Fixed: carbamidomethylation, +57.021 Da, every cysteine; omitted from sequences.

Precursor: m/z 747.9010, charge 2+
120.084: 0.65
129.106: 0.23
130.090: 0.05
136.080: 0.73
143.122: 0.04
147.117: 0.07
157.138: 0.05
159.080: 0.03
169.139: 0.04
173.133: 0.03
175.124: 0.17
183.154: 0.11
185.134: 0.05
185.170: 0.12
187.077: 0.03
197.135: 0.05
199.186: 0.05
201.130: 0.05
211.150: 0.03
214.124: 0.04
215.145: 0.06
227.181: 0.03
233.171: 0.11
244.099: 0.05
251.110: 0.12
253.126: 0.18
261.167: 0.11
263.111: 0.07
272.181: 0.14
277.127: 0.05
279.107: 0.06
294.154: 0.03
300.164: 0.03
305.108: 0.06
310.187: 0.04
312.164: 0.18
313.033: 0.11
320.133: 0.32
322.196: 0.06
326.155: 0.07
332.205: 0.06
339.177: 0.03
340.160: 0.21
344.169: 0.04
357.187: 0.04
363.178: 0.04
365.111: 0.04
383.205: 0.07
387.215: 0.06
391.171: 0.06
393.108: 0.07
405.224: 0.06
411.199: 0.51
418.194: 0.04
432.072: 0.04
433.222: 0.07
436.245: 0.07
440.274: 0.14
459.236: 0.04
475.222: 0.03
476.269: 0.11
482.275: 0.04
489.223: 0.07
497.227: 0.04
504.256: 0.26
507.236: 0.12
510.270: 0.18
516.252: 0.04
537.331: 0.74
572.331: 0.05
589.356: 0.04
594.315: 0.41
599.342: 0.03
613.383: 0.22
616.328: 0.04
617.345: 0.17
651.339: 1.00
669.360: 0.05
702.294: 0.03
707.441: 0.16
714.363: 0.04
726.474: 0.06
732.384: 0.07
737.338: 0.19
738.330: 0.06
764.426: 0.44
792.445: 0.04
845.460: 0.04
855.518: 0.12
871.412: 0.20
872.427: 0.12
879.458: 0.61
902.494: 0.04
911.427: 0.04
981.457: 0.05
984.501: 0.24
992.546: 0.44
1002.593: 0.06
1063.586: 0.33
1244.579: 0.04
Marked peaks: nothing assigned
Peptide candidates:
1. [Carbamyl]-KFLALDLGGTNFR	0.60
2. KSRTTEMALESLK via the M+1 peak	0.05
Neutral mass: 1493.787 Da

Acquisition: The sample derives from Homo sapiens. For these spectra the fragmentation method was HCD.